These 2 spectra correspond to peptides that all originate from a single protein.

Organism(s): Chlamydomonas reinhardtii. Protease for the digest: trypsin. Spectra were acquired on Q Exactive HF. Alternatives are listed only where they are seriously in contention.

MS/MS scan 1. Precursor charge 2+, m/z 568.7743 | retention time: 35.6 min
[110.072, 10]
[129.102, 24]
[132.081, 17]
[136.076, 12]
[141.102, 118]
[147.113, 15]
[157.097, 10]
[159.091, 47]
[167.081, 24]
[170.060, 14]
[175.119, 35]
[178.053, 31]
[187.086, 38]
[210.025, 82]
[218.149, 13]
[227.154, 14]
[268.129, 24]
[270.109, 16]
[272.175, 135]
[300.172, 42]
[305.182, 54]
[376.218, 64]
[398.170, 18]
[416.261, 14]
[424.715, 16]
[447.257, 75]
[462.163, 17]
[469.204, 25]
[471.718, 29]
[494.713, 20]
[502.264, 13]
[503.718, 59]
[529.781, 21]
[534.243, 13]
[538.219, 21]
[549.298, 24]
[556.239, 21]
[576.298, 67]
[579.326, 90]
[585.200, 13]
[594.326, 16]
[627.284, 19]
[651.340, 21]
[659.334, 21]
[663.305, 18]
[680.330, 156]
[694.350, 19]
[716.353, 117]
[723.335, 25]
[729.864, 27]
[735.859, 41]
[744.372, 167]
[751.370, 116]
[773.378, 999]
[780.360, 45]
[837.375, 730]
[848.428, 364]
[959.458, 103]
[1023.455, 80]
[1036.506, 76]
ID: LWGGM[Oxidation]EAASAK
Estimated probability: 99%
Fragment annotation: 129.102 is y1-H2O, 147.113 is y1, 159.091 is immonium W, 218.149 is y2, 272.175 is a2, 300.172 is b2, 305.182 is y3, 376.218 is y4, 447.257 is y5, 503.718 is y10-NH3 2+, 576.298 is y6, 659.334 is y7-CH4SO, 716.353 is y8-CH4SO, 723.335 is y7, 773.378 is y9-CH4SO, 780.360 is y8, 837.375 is y9, 959.458 is y10-CH4SO, 1023.455 is y10

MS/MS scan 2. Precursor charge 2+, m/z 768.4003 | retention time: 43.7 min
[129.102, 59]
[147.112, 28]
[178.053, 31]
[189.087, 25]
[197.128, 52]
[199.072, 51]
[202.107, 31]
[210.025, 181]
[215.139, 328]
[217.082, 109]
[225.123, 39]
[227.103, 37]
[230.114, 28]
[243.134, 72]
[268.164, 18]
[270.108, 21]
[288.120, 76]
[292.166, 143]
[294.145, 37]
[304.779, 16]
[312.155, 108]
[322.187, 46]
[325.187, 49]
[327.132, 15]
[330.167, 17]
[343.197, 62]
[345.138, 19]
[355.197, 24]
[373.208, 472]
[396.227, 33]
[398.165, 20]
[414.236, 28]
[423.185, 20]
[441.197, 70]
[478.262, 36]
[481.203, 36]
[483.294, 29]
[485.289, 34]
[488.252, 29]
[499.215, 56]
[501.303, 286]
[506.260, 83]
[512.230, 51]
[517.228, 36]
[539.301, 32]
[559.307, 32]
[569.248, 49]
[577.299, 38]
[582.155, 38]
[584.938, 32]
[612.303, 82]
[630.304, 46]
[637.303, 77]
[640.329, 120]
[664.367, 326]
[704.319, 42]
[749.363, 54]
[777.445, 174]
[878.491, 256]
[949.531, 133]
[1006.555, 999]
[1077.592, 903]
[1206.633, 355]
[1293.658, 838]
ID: EISEAGATLYKPEK
Estimated probability: 99%
Fragment annotation: 129.102 is y1-H2O, 147.112 is y1, 189.087 is int. SE-CO, 199.072 is int. SE-H2O, 215.139 is a2, 217.082 is int. SE, 225.123 is b2-H2O, 227.103 is int. PE, 230.114 is int. GAT, 243.134 is b2, 270.108 is int. SEA-H2O, 288.120 is int. SEA, 292.166 is int. YK, 312.155 is b3-H2O, 330.167 is b3, 343.197 is int. GATL, 345.138 is int. SEAG, 355.197 is y3-H2O, 373.208 is y3, 441.197 is b4-H2O, 483.294 is y4-H2O, 501.303 is y4, 512.230 is b5-H2O, 539.301 is y10 2+, 569.248 is b6-H2O, 664.367 is y5, 777.445 is y6, 878.491 is y7, 949.531 is y8, 1006.555 is y9, 1077.592 is y10, 1206.633 is y11, 1293.658 is y12

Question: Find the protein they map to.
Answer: 3-dehydrosphinganine reductase (CHLRE_17g702750v5, A0A2K3CP34).

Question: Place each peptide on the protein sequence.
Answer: EISEAGATLYKPEK (216-229), LWGGMEAASAK (306-316).

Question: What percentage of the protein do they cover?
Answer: 7% (25 of 340 residues).